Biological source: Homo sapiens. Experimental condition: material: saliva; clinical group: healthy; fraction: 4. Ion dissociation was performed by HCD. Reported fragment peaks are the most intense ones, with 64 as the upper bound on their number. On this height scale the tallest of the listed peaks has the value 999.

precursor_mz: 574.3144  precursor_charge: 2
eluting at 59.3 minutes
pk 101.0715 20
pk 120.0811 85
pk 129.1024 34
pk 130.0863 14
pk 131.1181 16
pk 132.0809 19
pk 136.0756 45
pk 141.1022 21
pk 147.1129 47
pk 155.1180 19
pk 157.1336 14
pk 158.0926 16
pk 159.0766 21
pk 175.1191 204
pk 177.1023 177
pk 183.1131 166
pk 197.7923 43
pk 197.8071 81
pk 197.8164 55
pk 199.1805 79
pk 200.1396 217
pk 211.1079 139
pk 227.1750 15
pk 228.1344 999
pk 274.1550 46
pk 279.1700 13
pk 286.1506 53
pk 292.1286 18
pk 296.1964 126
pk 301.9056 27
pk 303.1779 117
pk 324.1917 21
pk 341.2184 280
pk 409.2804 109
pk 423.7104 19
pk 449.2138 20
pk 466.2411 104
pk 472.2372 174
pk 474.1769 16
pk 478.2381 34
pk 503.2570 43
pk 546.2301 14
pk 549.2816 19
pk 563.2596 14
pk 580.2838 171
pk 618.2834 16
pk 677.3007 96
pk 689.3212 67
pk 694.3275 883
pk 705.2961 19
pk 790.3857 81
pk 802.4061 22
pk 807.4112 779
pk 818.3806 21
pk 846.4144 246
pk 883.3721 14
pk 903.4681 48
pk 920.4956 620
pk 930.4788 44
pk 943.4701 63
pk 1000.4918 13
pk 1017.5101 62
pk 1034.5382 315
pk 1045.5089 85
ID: INLLNNYQR
Probability correct: 99%
Modifications: none
Chemical formula: C50H82N16O15
Calculated mass: 1146.6146 Da
Precursor error: -0.3 ppm
Matched intensity: 72%
Cleavages seen: 8 of 8
Observed mass: 1146.614 Da
Assigned peaks: {"101.07": "imm. Q", "136.08": "imm. Y", "158.09": "y1-NH3", "175.12": "y1", "199.18": "LL-CO internal", "200.14": "a2", "211.11": "b2-NH3", "227.18": "LL internal", "228.13": "b2", "286.15": "y2-NH3", "292.13": "YQ internal", "303.18": "y2", "324.19": "b3-NH3", "341.22": "b3", "449.21": "y3-NH3", "466.24": "y3", "563.26": "y4-NH3", "580.28": "y4", "677.30": "y5-NH3", "694.33": "y5", "790.39": "y6-NH3", "807.41": "y6", "903.47": "y7-NH3", "920.50": "y7", "1017.51": "y8-NH3", "1034.54": "y8"}